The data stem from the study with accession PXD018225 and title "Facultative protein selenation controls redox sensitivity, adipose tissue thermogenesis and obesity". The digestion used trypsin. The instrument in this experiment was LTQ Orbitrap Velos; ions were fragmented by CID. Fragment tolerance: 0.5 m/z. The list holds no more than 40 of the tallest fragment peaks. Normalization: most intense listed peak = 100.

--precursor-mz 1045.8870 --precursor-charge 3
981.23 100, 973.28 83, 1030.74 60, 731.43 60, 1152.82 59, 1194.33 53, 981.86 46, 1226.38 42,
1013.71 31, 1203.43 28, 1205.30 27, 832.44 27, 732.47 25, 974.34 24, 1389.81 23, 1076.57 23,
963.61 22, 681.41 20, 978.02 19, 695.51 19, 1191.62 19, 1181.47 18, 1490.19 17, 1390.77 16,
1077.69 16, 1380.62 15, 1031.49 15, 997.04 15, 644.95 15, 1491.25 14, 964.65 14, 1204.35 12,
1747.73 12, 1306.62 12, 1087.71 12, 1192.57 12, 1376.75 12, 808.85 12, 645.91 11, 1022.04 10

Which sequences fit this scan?
  (+229.16)-K(+229.16)RDEESSVPETIDDLMTPEEK(+229.16): almost certain

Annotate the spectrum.
695.51 [b8 2+] | 731.43 [y4] | 732.47 [y4 isotope] | 808.85 [b10 2+] | 832.44 [y5] | 963.61 [y6] | 964.65 [y6 isotope] | 973.28 [b13 2+] | 1030.74 [b14 2+] | 1076.57 [y7] | 1077.69 [y7 isotope] | 1152.82 [b16 2+] | 1191.62 [y8] | 1192.57 [y8 isotope] | 1194.33 [b17-H2O 2+] | 1203.43 [b17 2+] | 1306.62 [y9] | 1380.62 [b20 2+] | 1389.81 [b8] | 1390.77 [b8 isotope]

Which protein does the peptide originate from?
Intermembrane lipid transfer protein VPS13C (Vps13c, Q8BX70), residues 484 to 504.

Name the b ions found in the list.
b8, b10, b13, b14, b16, b17 and b20.

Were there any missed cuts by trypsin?
Cleavage was missed after K1 and R2, for a total of 2.

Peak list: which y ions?
y4, y5, y6, y7, y8 and y9.